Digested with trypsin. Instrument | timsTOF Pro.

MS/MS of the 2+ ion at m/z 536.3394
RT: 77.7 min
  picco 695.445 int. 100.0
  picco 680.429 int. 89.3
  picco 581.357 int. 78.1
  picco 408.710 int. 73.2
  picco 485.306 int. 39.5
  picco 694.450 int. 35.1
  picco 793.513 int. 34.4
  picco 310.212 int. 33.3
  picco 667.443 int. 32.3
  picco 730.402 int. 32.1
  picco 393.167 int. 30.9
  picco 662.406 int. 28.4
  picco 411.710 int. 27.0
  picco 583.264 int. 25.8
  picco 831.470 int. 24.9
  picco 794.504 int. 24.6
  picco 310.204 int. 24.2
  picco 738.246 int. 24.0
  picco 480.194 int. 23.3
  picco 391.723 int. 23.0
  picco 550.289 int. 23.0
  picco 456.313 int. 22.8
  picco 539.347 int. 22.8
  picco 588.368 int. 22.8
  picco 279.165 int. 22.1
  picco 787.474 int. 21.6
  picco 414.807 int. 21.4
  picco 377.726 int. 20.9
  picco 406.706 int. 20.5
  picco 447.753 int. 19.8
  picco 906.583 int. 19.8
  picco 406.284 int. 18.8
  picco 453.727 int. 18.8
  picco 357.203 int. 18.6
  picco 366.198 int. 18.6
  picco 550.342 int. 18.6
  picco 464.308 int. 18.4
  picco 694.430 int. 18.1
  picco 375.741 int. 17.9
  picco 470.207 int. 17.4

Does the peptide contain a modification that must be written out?
No modification to report.

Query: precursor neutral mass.
1070.664 Da [(m/z − 1.00728) × 2].

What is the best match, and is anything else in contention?
KELIPLVLF
Conf.: 0.95

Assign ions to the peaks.
279.17 (y2), 581.36 (b5), 588.37 (y5), 694.45 (b6), 793.51 (b7), 906.58 (b8)

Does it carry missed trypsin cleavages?
1, namely after K1.